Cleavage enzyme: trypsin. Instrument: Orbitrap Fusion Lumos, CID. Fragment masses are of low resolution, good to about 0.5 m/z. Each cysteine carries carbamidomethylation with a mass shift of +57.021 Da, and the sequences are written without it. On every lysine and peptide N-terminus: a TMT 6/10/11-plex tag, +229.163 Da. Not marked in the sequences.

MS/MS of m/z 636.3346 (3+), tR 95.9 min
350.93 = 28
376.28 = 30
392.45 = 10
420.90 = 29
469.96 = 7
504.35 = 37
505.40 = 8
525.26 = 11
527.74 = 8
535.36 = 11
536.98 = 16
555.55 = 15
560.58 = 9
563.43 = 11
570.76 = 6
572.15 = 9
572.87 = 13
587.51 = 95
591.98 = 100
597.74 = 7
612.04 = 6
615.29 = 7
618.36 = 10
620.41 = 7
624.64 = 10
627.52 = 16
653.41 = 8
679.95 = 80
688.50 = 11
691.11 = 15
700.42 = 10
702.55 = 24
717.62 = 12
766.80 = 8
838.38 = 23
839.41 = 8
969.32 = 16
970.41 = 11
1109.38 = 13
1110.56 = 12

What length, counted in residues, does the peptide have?
12 residues.

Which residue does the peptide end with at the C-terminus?
The residue is lysine (K).

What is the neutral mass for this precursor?
Subtract 1.00728 from the m/z and multiply the result by 3: 1905.982 Da.

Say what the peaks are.
376.28: y1
504.35: y2
700.42: y4
350.93: y4(2+)
469.96: y6(2+)
535.36: y7(2+)
620.41: b3
838.38: b5
969.32: b6
702.55: b10(2+)
766.80: b11(2+)
392.45: y5-H3PO4(2+)
420.90: y6-H3PO4(2+)
555.55: b8-H3PO4(2+)
717.62: b11-H3PO4(2+) or y10-NH3(2+)
505.40: y2+i
839.41: b5+i
970.41: b6+i

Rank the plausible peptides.
NIYAFMGT[+79.9663]PVQK
Probability correct: 0.99
Competing matches: nothing close

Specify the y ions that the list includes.
y1, y2, y4, y6 and y7.

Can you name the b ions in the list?
b3, b5, b6, b10 and b11.